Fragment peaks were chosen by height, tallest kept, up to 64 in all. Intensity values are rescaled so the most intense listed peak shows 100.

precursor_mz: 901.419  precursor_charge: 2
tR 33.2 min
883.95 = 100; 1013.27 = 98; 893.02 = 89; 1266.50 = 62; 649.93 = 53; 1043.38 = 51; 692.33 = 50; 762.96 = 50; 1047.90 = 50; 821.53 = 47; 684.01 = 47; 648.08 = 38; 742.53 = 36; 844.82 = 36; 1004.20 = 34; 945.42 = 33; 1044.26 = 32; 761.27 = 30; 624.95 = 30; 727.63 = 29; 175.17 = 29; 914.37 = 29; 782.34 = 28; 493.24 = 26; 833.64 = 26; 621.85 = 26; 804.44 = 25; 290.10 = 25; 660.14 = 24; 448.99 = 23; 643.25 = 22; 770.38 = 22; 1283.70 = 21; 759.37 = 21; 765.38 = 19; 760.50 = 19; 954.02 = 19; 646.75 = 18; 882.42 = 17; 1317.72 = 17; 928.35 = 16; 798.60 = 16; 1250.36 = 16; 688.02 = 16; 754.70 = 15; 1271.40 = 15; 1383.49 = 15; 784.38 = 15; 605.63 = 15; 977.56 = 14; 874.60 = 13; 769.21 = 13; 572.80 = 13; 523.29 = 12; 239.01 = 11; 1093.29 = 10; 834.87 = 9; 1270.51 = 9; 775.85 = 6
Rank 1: RQQQEEEDLNLEDR (confidence 99%)
Formula: C71H116N24O31
Calculated mass: 1800.8238 Da
Matched intensity: 18%
Protein match: G patch domain-containing protein 4 (GPATCH4, Q5T3I0)
Position in protein: 339-352
Protein's organism: Homo sapiens
Neutral mass: 1800.823 Da
Stretches of unproven order: R1-E7, L9-N10
Assignments: y1 (175.17); y2 (290.10); b4-18 (523.29); b11(2+) (692.33); y6 (759.37); b6-17 (782.34); y7 (874.60); b7 (928.35); b8 (1043.38); b8 M+1 (1044.26); b10 (1270.51); b11 (1383.49)

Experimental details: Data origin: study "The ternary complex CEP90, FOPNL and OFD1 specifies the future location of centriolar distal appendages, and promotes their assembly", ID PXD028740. The sample analysed here came from Homo sapiens. Sample details: strain: HEK293 Flp-In T-REx; material: centrosome-nucleus complexes; extract: streptavidin pull-down (BioID). Proteolytic enzyme: trypsin. MS instrument: Orbitrap Fusion | fragmentation: CID. Fragment masses are of low resolution, good to about 0.5 m/z.